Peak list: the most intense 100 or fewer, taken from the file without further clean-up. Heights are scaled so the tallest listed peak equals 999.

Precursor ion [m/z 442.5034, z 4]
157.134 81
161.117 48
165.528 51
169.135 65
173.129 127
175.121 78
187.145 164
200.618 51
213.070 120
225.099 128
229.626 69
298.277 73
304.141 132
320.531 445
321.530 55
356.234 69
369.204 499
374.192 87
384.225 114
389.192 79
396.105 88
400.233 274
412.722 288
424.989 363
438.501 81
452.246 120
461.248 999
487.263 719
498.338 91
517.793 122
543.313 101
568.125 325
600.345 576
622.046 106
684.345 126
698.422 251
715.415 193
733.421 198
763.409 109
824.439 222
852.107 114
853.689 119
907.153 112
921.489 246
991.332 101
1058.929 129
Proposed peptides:
  IKGGIYTLPSHLSPGAR, probability 0.99
Modified residues: none
Chemical formula: C80H131N23O22
Precursor mass error: +0.3 ppm
Share of listed intensity explained: 56%
Backbone bonds with an ion: 10 of 16
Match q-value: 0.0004
Annotation: y1+ +R at 175.12, y4+ +PGA at 400.23, y4++ at 200.62, y5+ +S at 487.26, y6+ +L at 600.35, y7++ +H at 369.20, y8+ +S at 824.44, y8++ at 412.72, y9+ +P at 921.49, y9++ at 461.25, y10++ +L at 517.79, y15++ at 763.41, b4+ at 356.23, b7+ +IYT at 733.42, y9-H2O++ at 452.25, b7-H2O+ at 715.42, int SH at 225.10

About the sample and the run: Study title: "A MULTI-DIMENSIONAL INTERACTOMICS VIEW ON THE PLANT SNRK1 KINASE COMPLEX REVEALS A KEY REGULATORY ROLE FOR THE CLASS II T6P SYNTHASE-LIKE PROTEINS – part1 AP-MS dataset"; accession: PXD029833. The biological source of the sample is Arabidopsis thaliana. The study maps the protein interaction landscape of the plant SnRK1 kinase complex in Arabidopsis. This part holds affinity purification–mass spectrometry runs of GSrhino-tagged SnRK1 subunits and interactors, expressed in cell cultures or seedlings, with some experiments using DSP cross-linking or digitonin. The protein sample was treated with trypsin for digestion.